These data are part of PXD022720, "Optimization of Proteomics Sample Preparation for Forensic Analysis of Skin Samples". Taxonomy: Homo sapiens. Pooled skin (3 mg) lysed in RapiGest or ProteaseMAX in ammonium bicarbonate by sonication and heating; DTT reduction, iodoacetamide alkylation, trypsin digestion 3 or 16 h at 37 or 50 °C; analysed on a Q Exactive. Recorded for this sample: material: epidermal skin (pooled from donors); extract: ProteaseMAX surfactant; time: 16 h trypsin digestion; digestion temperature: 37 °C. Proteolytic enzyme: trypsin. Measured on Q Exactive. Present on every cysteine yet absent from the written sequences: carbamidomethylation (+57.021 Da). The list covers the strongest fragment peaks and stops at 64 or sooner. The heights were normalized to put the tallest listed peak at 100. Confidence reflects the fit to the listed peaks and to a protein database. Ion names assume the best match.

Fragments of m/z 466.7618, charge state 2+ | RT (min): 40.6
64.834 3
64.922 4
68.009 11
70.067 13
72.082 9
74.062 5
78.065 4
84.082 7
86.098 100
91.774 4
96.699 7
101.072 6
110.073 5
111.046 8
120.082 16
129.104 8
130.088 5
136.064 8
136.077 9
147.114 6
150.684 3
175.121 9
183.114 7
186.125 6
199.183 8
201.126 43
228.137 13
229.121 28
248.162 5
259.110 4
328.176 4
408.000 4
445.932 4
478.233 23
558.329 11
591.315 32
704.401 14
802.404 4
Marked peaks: imm(T) (74.06); imm(L/I) (86.10); y1 (175.12); a2 (201.13); b2 (229.12); y4 (478.23); y5 (591.32); y6 (704.40); y7-NH3 (802.40)
Interpretation: LDLLTSDR
Certainty: 95%
Mods: none; Precursor mass error: +12.4 ppm; Explained intensity: 56%; Neutral mass: 931.509 Da